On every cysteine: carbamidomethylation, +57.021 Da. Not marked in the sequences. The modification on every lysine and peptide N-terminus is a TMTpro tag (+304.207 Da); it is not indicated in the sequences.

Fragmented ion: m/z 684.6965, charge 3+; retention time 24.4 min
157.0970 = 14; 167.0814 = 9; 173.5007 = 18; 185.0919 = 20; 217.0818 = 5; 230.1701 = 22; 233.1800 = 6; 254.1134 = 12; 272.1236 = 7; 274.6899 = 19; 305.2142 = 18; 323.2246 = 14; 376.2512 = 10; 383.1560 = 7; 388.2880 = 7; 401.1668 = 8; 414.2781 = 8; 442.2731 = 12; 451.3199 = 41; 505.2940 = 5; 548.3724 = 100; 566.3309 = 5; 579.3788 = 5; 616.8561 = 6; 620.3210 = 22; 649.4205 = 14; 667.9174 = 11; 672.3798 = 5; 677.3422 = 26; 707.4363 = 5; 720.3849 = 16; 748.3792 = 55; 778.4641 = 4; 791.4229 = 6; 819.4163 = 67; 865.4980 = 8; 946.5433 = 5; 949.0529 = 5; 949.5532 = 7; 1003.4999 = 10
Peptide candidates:
1) AEDGAAPSPSSETPK [99%]
PTMs: only the fixed ones | Molecular formula: C75[13C]14H144N18[15N]4O32 | Monoisotopic mass: 2051.0668 Da | Precursor mass error: +0.4 ppm | Share of listed intensity explained: 77% | Protein's organism: Rattus norvegicus | Order taken from the database: P7-S8, P9-S10
Fragment ions: internal-PS-CO (157.0970), internal-PS-H2O (167.0814), internal-PS (185.0919), internal-SE (217.0818), internal-SPS-H2O (254.1134), internal-SPS (272.1236), y2++ (274.6899), intact tag (305.2142), b1 (376.2512), internal-PSSE (401.1668), y1 (451.3199), b2 (505.2940), y2 (548.3724), b3 (620.3210), y3 (649.4205), b4 (677.3422), a5 (720.3849), b5 (748.3792), y4 (778.4641), a6 (791.4229), b6 (819.4163), y5 (865.4980), b8 (1003.4999)

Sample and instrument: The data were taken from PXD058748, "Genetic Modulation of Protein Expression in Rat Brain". In terms of species, the sample is from Rattus norvegicus. Recorded for this sample: material: whole brain. The peptides result from digestion with trypsin. Instrument and fragmentation method: Orbitrap Fusion, HCD.